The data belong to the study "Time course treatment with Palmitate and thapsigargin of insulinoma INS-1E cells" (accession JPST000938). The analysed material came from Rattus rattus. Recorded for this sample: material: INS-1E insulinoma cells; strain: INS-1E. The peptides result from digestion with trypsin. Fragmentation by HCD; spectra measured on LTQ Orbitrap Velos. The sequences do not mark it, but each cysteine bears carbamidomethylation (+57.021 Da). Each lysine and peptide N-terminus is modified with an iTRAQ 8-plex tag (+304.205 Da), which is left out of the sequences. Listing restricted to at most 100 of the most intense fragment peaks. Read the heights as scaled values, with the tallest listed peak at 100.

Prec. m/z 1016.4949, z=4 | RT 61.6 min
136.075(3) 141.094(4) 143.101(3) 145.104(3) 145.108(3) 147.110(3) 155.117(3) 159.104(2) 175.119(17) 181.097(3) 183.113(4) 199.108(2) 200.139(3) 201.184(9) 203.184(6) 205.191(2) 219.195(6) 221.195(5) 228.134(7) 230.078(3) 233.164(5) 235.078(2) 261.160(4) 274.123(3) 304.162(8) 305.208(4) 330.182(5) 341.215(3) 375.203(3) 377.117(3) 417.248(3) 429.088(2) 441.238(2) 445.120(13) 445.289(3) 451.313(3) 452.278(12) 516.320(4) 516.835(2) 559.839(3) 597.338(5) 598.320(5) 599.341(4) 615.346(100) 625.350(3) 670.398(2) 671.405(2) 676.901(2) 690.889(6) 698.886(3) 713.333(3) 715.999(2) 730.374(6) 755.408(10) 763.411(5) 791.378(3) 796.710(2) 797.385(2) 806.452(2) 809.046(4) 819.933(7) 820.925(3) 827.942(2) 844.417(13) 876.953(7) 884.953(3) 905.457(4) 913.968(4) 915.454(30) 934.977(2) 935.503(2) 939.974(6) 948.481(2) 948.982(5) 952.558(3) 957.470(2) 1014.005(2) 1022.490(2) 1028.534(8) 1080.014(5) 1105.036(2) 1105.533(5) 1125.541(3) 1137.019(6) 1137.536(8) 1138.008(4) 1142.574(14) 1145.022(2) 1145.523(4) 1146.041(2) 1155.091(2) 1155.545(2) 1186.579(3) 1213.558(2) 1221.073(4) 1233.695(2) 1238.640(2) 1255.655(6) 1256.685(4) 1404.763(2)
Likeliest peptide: FFKSDFEENGSM(+31.99)DNVCLFLNLANDPTIER - 0.80
Observed mass: 4061.950 Da
Peak labels:
  175.119 y(1)
  181.097 internal PT-H2O
  199.108 internal PT
  200.139 internal LN-CO
  228.134 internal LN
  230.078 internal DN
  233.164 internal LF-CO
  261.160 internal LF
  274.123 internal CL
  304.162 y(2)
  305.208 cleaved tag
  341.215 internal LNL
  375.203 internal FLN
  417.248 y(3)
  441.238 internal PTIE
  452.278 b(1)
  516.320 b(3)++
  559.839 b(4)++
  597.338 y(5)-H2O
  598.320 y(5)-NH3
  599.341 b(2)
  615.346 y(5)
  690.889 b(6)++
  713.333 y(6)-NH3
  730.374 y(6)
  755.408 b(7)++
  819.933 b(8)++
  844.417 y(7)
  876.953 b(9)++
  905.457 b(10)++
  915.454 y(8)
  939.974 b(11)-H2O++
  948.982 b(11)++
  1028.534 y(9)
  1125.541 y(10)-NH3
  1142.574 y(10)
  1145.022 b(14)++
  1145.523 b(14)++ M+1
  1146.041 b(14)++ M+2
  1155.545 y(27)+++
  1233.695 b(5)
  1238.640 y(11)-NH3
  1255.655 y(11)